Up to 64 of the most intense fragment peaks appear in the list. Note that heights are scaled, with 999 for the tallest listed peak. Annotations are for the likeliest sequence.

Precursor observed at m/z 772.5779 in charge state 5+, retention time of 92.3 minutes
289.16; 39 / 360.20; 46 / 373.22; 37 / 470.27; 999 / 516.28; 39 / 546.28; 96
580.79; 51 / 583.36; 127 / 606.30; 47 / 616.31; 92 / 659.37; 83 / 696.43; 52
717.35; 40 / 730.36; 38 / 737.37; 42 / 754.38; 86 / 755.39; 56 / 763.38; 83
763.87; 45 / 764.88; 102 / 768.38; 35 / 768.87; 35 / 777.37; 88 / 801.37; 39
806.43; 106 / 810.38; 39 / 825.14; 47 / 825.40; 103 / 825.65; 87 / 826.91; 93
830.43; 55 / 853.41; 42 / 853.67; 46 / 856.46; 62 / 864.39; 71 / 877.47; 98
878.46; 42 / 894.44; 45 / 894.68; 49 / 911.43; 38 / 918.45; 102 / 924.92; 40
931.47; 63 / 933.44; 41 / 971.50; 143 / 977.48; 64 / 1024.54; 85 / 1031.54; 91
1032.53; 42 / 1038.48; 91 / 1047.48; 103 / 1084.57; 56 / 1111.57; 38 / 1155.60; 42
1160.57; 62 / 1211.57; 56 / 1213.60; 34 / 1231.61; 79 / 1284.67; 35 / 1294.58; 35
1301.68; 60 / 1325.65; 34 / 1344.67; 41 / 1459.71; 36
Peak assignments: 606.30 = y11++ | 768.38 = y21+++ | 768.87 = y14-NH3++ | 777.37 = y14++ | 826.91 = y15++ | 864.39 = y8 | 977.48 = y9 | 1038.48 = b19-H2O++ | 1047.48 = b19++ | 1211.57 = y11 | 1325.65 = y12 | 1344.67 = y25++
Assignment: EGVYITEEIHNTGLLSALDLVEVNPHLATSEEEAK + a calcium ion in place of two protons (+37.947 Da) (site open)
Estimated confidence: uncertain, 40%

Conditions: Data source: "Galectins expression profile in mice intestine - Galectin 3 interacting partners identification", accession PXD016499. Sample organism: Mus musculus. The study asks whether glycolipid- and galectin-driven (GL-Lect) endocytosis operates in mouse intestinal enterocytes. Galectins in jejunum enterocyte lysates were enriched with lactose beads and identified by MS. His-tagged galectin-3 bound to jejunum (versus PBS alone) was pulled down with Ni-NTA to identify its binding partners. Sample conditions: strain: C57BL/6; material: jejunum enterocytes. The sample was digested using trypsin. Fragmentation method: HCD.